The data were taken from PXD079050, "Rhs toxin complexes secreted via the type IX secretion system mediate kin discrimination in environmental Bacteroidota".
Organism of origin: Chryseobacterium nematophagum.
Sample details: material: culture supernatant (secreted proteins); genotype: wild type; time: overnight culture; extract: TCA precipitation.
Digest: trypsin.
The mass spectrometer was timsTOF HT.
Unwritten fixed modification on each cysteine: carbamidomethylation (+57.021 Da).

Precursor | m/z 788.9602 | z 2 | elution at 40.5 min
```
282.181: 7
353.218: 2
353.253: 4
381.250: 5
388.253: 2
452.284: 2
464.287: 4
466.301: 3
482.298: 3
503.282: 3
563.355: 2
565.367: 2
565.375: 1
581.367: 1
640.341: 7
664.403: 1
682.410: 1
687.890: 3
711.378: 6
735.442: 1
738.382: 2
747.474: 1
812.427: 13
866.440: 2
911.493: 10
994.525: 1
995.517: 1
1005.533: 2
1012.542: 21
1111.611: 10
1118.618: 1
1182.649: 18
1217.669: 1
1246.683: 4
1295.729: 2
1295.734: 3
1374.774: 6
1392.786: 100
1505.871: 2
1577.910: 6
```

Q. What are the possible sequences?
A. AIPLAVTVTAHDLQK (prob. 99%)

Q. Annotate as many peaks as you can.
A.
b3+: 282.181
internal PLAV: 381.250
y3+: 388.253
b5+: 466.301
internal PLAVT: 482.298
y4+: 503.282
b6+: 565.375
internal PLAVTV: 581.367
y5+: 640.341
y13-H2O++: 687.890
y6+: 711.378
b8-H2O+: 747.474
y7+: 812.427
y8+: 911.493
y9-H2O+: 994.525
y9-NH3+: 995.517
y9+: 1012.542
y10+: 1111.611
y11+: 1182.649
y12+: 1295.734
y13-H2O+: 1374.774
y13+: 1392.786
y14+: 1505.871

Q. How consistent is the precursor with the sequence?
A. The m/z should be 788.9565 in theory, so the error is +4.7 ppm.

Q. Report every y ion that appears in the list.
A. y3, y4, y5, y6, y7, y8, y9, y10, y11, y12, y13 and y14.